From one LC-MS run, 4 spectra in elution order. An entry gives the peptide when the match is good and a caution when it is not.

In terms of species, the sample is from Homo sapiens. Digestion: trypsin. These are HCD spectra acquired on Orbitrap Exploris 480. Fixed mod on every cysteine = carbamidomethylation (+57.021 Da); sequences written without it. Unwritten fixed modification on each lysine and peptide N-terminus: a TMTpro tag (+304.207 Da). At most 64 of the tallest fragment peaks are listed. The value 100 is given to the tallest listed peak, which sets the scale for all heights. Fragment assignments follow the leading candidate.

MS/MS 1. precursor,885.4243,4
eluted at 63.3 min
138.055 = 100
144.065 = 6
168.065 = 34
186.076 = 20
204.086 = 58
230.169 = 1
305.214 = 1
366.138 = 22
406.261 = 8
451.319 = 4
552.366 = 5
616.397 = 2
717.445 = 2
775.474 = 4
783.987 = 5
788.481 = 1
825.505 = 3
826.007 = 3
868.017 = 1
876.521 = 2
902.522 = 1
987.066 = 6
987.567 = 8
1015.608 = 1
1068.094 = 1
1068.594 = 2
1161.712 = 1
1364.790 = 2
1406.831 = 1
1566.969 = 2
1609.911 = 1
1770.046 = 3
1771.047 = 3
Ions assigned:
451.319  y1 +K
552.366  y2 +T
1161.712  y8
406.261  b1 +T
616.397  b3 +PL
717.445  b4 +T
788.481  b5 +A
902.522  b6 +N
1015.608  b7 +I
138.055  ox HexNAc fragment
144.065  ox HexNAc fragment
168.065  ox HexNAc-2H2O
186.076  ox HexNAc-H2O
204.086  ox HexNAc
366.138  ox HexHexNAc
783.987  Y0++
987.066  Y2++
1068.094  Y3++
1566.969  Y0
1770.046  Y1
305.214  whole tag
987.567  Y2++ isotope
1068.594  Y3++ isotope
1771.047  Y1 isotope
What it could be:
* TPLTANITK carrying about 1972 Da of N-glycan of unsettled composition | 0.90

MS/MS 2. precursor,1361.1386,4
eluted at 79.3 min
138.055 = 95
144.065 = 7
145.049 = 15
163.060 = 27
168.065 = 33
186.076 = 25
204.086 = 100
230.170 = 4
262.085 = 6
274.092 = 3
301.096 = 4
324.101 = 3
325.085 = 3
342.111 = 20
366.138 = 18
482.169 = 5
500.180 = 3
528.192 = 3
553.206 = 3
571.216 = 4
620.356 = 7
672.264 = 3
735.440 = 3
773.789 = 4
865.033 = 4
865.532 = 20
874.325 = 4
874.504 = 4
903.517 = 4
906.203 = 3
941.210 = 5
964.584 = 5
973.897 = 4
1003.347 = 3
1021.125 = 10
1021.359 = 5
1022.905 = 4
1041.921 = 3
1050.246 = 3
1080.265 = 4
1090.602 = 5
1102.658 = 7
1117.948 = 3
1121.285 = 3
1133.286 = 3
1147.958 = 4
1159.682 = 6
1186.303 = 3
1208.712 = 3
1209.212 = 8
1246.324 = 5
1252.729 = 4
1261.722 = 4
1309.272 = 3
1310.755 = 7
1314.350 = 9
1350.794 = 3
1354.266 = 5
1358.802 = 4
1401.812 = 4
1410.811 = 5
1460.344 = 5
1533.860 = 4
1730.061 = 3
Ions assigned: none made
What it could be: unassigned

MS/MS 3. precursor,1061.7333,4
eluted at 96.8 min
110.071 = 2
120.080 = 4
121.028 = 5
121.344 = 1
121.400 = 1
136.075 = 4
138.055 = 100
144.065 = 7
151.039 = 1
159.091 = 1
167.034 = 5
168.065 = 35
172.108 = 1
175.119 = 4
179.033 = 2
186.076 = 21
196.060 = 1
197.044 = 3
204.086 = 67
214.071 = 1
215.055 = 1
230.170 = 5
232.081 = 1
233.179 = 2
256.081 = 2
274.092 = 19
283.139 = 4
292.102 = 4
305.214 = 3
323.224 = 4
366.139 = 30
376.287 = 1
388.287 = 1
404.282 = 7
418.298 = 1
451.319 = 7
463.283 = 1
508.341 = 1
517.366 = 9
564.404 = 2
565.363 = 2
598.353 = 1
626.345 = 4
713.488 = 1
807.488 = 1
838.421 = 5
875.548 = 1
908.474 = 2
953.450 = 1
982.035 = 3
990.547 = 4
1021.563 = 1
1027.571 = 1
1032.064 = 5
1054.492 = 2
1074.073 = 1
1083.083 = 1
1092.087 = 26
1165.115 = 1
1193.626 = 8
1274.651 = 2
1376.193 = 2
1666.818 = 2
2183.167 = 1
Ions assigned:
175.119  y1 +R
838.421  y6
953.450  y7 +D
1054.492  y8 +T
404.282  b1 +V
517.366  b2 +L
713.488  b4 +PV
376.287  a1
138.055  ox HexNAc fragment
144.065  ox HexNAc fragment
168.065  ox HexNAc-2H2O
186.076  ox HexNAc-H2O
204.086  ox HexNAc
274.092  ox NeuAc-H2O
292.102  ox NeuAc
366.139  ox HexHexNAc
990.547  Y0++
1092.087  Y1++
1165.115  Y1+Fuc++
1193.626  Y2++
1274.651  Y3++
2183.167  Y1
136.075  imm. Y
305.214  whole tag
What it could be:
* VLPVN(+2262.81)VTDYCQLVR at M+1 | 0.90
Share of listed intensity explained: 81%
Protein: Fibrillin-1 (FBN1, P35555)

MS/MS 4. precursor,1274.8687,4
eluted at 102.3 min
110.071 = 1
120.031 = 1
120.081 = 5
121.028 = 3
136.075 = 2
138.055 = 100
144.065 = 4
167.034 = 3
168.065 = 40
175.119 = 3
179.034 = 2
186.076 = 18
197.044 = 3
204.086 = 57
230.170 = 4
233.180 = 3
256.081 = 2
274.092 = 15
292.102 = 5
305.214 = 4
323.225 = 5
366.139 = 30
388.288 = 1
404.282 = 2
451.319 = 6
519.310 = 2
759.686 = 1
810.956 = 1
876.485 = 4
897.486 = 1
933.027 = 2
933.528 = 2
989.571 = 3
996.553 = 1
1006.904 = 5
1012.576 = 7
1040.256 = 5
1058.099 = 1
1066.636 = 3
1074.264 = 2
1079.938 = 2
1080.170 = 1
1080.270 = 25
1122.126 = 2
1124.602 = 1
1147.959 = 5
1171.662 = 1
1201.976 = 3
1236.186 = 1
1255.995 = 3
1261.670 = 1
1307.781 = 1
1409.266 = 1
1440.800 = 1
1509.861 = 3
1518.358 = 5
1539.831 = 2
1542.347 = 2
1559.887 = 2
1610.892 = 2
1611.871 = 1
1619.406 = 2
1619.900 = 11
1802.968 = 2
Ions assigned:
451.319  y1 +K
404.282  b1 +V
519.310  b2 +D
1066.636  b4 +KD
1307.781  b6 +LQ
876.485  b10++
933.027  b11++ +I
989.571  b12++ +L
1058.099  b13++ +H
1122.126  b14++ +Q
1236.186  b16++ +VE
1619.900  b9-NH3
138.055  ox HexNAc fragment
144.065  ox HexNAc fragment
168.065  ox HexNAc-2H2O
186.076  ox HexNAc-H2O
204.086  ox HexNAc
366.139  ox HexHexNAc
759.686  Y0++++
1012.576  Y0+++
1080.270  Y1+++
1147.959  Y2+++
1201.976  Y3+++
1255.995  Y4+++
1518.358  Y0++
110.071  imm. H
305.214  whole tag
933.528  b11++ isotope
What it could be:
* VDKDLQSLEDILHQVENK with an N-glycan of about 2061 Da, composition not settled | 0.90